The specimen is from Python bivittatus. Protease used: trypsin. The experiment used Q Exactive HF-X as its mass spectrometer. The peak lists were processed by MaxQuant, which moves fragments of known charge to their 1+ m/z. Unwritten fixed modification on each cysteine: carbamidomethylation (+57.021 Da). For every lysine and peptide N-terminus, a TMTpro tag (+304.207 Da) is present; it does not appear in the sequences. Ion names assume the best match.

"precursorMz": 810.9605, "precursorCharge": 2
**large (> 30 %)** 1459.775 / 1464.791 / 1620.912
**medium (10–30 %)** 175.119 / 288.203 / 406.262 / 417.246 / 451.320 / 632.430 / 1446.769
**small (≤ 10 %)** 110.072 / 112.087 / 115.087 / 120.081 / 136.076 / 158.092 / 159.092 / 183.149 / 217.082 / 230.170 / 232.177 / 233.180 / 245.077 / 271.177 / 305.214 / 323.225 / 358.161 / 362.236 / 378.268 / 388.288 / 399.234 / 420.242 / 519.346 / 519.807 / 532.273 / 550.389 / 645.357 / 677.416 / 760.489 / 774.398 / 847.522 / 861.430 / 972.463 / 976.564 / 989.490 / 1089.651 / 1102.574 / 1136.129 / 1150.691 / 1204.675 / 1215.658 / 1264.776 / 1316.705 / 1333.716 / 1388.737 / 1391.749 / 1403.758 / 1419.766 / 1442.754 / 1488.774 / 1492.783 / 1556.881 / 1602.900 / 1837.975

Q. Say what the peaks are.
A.
y1+ +R: 175.119
y2+ +L: 288.203
y3+ +E: 417.246
y4+ +D: 532.273
y5+ +L: 645.357
y6+ +E: 774.398
y7+ +S: 861.430
y8+ +Q: 989.490
y9+ +L: 1102.574
y10+ +L: 1215.658
b1+ +T: 406.262
b2+ +L: 519.346
b3+ +L: 632.430
b4+ +Q: 760.489
b5+ +S: 847.522
b6+ +E: 976.564
b7+ +L: 1089.651
b8+ +D: 1204.675
b9+ +E: 1333.716
y1-NH3+: 158.092
y2-NH3+: 271.177
y3-H2O+: 399.234
y8-NH3+: 972.463
a1+: 378.268
precursor+: 1620.912
int. ELD: 358.161
imm R-NH3: 112.087
cleaved tag: 305.214

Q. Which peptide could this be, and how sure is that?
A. TLLQSELDELR
How sure: 99%

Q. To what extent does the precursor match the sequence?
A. Calculated m/z 810.9600 implies an error of +0.6 ppm.